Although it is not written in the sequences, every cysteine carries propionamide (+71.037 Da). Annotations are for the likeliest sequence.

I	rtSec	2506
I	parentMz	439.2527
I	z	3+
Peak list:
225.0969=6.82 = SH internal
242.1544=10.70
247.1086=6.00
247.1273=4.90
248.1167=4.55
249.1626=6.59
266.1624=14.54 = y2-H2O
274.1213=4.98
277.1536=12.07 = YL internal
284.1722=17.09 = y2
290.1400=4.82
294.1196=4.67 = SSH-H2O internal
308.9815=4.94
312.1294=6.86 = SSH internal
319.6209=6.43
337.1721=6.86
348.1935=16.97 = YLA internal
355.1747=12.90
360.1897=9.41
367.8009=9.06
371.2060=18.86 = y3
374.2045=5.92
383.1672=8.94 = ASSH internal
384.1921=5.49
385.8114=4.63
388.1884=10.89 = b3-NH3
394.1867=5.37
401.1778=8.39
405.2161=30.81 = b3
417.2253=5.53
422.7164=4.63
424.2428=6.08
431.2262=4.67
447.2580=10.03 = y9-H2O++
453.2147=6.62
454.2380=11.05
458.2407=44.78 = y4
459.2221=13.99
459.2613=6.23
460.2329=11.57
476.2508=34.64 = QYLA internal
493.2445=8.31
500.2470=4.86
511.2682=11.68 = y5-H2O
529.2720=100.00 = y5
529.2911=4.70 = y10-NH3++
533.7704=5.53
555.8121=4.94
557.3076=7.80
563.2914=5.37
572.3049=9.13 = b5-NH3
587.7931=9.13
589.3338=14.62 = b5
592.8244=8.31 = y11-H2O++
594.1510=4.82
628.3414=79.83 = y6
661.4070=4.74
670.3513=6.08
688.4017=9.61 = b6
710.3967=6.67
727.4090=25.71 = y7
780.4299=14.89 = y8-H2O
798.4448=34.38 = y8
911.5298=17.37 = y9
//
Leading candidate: IQYLAVVASSHK, 98%
Modifications: none; Error: +5.1 ppm; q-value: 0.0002; Neutral mass: 1314.736 Da; Order taken from the database: I1-Y3, H11-K12

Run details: The origin of the sample is Homo sapiens. Experimental condition: material: cerebral cortex; clinical group: Alzheimer disease; extract: sarkosyl-insoluble fraction. The enzyme used for digestion was trypsin. Analysis was carried out on timsTOF Pro.